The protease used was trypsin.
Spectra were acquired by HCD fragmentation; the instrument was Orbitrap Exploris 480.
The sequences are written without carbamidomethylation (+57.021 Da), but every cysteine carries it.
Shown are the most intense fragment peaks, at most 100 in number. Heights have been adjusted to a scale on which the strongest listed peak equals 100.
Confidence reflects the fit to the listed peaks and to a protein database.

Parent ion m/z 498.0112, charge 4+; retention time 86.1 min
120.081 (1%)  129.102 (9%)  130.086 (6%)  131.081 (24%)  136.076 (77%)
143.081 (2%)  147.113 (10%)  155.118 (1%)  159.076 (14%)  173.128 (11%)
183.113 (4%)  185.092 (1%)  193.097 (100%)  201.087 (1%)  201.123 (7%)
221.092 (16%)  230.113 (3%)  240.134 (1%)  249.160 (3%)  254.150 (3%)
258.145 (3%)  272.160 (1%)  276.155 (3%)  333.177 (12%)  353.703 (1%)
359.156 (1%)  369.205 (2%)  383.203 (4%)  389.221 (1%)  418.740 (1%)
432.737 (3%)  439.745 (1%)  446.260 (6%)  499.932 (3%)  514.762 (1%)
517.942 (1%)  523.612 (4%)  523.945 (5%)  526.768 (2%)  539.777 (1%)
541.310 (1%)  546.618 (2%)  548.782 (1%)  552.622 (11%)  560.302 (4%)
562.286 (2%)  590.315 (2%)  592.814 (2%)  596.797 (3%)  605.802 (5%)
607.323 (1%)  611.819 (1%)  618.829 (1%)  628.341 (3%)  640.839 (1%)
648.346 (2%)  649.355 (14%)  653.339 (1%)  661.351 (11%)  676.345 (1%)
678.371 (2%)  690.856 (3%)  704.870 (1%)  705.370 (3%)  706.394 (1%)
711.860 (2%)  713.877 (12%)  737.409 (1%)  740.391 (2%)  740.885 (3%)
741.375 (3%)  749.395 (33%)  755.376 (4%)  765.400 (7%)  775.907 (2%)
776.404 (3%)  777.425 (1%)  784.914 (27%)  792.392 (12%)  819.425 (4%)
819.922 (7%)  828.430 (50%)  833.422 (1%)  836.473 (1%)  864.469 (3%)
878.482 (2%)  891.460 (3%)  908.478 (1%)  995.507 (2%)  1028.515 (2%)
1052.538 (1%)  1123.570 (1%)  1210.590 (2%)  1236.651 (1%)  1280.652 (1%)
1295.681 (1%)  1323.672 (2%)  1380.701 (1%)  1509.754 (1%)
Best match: GYISAAELRHVMTNLGEK
Confidence: 99%
PTMs: none | Calculated mass: 1988.0149 Da | Mass error: +0.4 ppm | Explained intensity: 84% | Bonds covered: 16 of 17 | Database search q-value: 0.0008 | Measured neutral mass: 1988.016 Da | Termini: one end was not made by the enzyme | Order taken from the database: G1-Y2
Labelled peaks:
mz,ion
147.11,y(1) +K
276.16,y(2) +E
333.18,y(3) +G
446.26,y(4) +L
560.30,y(5) +N
661.35,y(6) +T
792.39,y(7) +M
891.46,y(8) +V
1028.52,y(9) +H
514.76,y(9)²⁺
592.81,y(10)²⁺ +R
649.36,y(11)²⁺ +L
713.88,y(12)²⁺ +E
749.40,y(13)²⁺ +A
499.93,y(13)³⁺
784.91,y(14)²⁺ +A
523.61,y(14)³⁺
828.43,y(15)²⁺ +S
552.62,y(15)³⁺
590.32,y(16)³⁺ +I
221.09,b(2) +GY
129.10,y(1)-H2O
130.09,y(1)-NH3
258.15,y(2)-H2O
640.84,y(11)-NH3²⁺
704.87,y(12)-H2O²⁺
705.37,y(12)-NH3²⁺
740.39,y(13)-H2O²⁺
740.89,y(13)-NH3²⁺
775.91,y(14)-H2O²⁺
776.40,y(14)-NH3²⁺
819.43,y(15)-H2O²⁺
819.92,b(15)-H2O²⁺
193.10,a(2)
131.08,int(SA-CO)
143.08,int(AA)
159.08,int(SA)
173.13,int(IS-CO)
183.11,int(IS-H2O)
201.09,int(AE)
201.12,int(IS)
230.11,int(SAA)
254.15,int(ISA-H2O)
272.16,int(ISA)
359.16,int(SAAE)
136.08,imm Y
523.95,y(14)³⁺ 13C